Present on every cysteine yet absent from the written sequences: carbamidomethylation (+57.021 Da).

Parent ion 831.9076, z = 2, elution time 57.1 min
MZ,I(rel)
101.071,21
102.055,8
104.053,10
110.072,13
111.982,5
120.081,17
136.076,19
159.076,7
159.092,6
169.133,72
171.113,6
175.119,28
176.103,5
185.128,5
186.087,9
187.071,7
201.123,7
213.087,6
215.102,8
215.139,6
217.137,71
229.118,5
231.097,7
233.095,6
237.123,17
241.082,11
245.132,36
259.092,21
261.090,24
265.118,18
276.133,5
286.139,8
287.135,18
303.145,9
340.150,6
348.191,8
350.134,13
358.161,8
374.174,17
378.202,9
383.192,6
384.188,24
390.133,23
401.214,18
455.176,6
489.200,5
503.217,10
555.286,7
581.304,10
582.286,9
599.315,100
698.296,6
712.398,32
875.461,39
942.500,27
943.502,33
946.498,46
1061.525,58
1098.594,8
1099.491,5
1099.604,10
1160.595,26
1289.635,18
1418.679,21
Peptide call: LMEEVDAYIPTPER, 99%
Formula: C73H115N17O25S; Calculated monoisotopic mass: 1661.7971 Da; Mass error: +2.1 ppm; Explained intensity: 70%; Cleavages seen: 10 of 13; Source protein: Elongation factor Tu (tuf, P33171); Residues: 202-215; Species: Synechococcus elongatus; Precursor neutral mass: 1661.801 Da; Residues the ladder does not order: L1-M2, P10-T11, P12-E13
Annotated peaks:
y5 599.315
a2 217.137
y9 1061.525
y8 946.498
y7 875.461
b2 245.132
y6 712.398
y1 175.119
y10 1160.595
y3-NH3 384.188
internal-ME 261.090
internal-MEE 390.133
internal-EE 259.092
y12 1418.679
imm. Y 136.076
y11 1289.635
y2-NH3 287.135
y3 401.214
b3 374.174
internal-DAY 350.134
internal-EE-H2O 241.082
imm. M 104.053
b4 503.217
y5-H2O 581.304
y5-NH3 582.286
internal-VD 215.102
internal-EEV 358.161
internal-AYI 348.191
internal-VDA 286.139
imm. E 102.055
internal-DA 187.071
internal-DA-CO 159.076
internal-EV-CO 201.123
internal-EE-CO 231.097
internal-ME-CO 233.095
internal-EEV-H2O 340.150
internal-MEEV 489.200
internal-EV 229.118

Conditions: The sample originates from Synechococcus elongatus PCC 7942 = FACHB-805. The digesting enzyme was trypsin. Source instrument: Q Exactive.